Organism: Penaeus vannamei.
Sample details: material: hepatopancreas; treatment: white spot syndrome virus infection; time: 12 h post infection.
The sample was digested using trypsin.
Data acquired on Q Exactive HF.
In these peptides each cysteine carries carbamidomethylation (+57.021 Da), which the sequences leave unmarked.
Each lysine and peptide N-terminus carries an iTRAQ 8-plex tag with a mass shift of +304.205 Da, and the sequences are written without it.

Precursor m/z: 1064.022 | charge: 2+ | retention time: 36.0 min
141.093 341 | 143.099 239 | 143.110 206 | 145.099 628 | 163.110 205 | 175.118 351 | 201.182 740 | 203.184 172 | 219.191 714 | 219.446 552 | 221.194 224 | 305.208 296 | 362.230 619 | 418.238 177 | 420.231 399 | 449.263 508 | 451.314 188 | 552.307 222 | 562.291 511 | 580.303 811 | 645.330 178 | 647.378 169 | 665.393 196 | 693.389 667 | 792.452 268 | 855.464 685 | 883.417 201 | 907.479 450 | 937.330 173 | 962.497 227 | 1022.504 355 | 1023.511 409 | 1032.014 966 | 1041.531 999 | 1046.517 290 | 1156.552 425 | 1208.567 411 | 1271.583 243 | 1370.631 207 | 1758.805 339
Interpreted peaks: {"y1+": 175.12, "y4+": 418.24, "y6+": 562.29, "b1+": 362.23, "b2+": 449.26, "b3+": 580.30, "b4+": 693.39, "b5+": 792.45, "b6+": 907.48, "b7+": 1022.50, "b9+": 1208.57, "y7-CH4SO+": 645.33, "y9-CH4SO+": 855.46, "y11-CH4SO+": 1041.53, "y12-CH4SO+": 1156.55, "y13-CH4SO+": 1271.58, "a3+": 552.31, "a4+": 665.39, "precursor-CH4SO++": 1032.01, "intact tag": 305.21, "b7+ isotope": 1023.51}
Suggested sequence: GSMIVDDGEPIM[+15.9949]GSSVGR
Confidence: 99%
Elemental formula: C80[13C]7H147N24[15N]O32S2 | Theoretical neutral mass: 2126.0291 Da | Explained intensity: 61% | Cleavages seen: 11 of 17 | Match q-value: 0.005 | Observed mass: 2126.029 Da